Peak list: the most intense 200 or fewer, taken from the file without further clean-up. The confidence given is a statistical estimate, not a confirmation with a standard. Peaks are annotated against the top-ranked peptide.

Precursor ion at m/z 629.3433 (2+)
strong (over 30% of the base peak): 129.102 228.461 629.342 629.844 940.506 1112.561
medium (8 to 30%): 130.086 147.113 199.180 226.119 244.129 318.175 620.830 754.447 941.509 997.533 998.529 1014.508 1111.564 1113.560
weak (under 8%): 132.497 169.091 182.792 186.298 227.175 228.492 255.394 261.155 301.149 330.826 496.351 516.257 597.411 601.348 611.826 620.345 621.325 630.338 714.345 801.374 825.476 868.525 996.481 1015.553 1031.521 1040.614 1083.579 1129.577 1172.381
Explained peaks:
mz,ion
629.34,precursor(2+)
129.10,y1-H2O
629.84,precursor(2+)+i
940.51,b8
997.53,b9
147.11,y1
199.18,a2
1111.56,b10
318.18,y3
941.51,b8+i
130.09,y1-NH3
754.45,b6
620.83,precursor-NH3(2+)
244.13,y2-NH3
998.53,b9+i
227.18,b2
1031.52,y9
825.48,b7
1083.58,a10
620.35,precursor-H2O(2+)
621.33,precursor-NH3(2+)+i
301.15,y3-NH3
261.16,y2
516.26,y9(2+)
496.35,b4
Best match: LIIREEADGNK (prob. 99%)
Mods: none
Calculated monoisotopic mass: 1256.6725 Da
Intensity explained: 72%
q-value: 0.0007
Species: Homo sapiens
Precursor neutral mass: 1256.672 Da
Residues whose order the peaks leave open: I3-R4

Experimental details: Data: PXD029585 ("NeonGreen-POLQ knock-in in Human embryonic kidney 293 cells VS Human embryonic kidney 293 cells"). organism=Homo sapiens. Experimental condition: strain: HEK-293T; material: nuclear extract; extract: mNeonGreen-Trap immunoprecipitation. Protein cleavage by trypsin. Fragment spectra were generated by HCD and measured on Orbitrap Exploris 480.